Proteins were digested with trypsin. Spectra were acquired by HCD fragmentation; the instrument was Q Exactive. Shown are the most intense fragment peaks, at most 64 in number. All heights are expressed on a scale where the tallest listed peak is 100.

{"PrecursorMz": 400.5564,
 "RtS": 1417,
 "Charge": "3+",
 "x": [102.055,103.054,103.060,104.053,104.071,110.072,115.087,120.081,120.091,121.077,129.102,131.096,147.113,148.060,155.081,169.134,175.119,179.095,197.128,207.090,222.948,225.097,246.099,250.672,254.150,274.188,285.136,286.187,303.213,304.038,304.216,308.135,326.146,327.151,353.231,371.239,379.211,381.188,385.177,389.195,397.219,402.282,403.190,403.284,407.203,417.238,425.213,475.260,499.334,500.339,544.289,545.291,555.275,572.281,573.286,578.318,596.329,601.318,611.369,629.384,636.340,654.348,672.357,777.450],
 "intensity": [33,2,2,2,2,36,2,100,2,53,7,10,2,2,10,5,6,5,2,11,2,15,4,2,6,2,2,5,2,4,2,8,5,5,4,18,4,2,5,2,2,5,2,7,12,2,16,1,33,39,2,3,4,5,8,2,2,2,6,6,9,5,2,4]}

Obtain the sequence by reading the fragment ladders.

The precursor has m/z 400.5564 and charge 3+, which gives a neutral mass of 1198.647 Da.

y ions: C-terminus first, starting mass water plus a proton (19.018):
y1 147.113: +128.095 = K
y2 303.213: +156.100 = R
y3 402.282: +99.069 = V
y4 499.334: +97.052 = P
How far from the last y ion to MH+? 700.32 = a gap that this step does not resolve

Stepping through the b ions from the N-terminus, beginning from a proton (1.007):
b2 225.097: +224.090 = a gap that may be H + S (this step gives no order)
b3 326.146: +101.049 = T
b4 425.213: +99.067 = V
b5 572.281: +147.068 = F

Joining the ladders at b 572.281 and y 499.334: 129.05 = E

Together the steps give [224.090]TVFEPVRK, with each open stretch written as its mass.

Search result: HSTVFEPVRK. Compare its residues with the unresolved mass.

224.090 Da is HS, whose residues add up to 224.091.
Peptide mass: 1198.646 Da (calculated).

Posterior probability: 99%
What each peak is:
120.081 immonium F
110.072 immonium H
102.055 immonium E
499.334 y_4
425.213 b_4
225.097 b_2
407.203 b_4-H2O
207.090 b_2-H2O
308.135 b_3-H2O
129.102 y_1-H2O
169.134 int. PV-CO
326.146 b_3
402.282 y_3
286.187 y_2-NH3
572.281 b_5
353.231 int. PVR
544.289 a_5
147.113 y_1
397.219 a_4
197.128 int. PV
103.060 immonium E iso1
303.213 y_2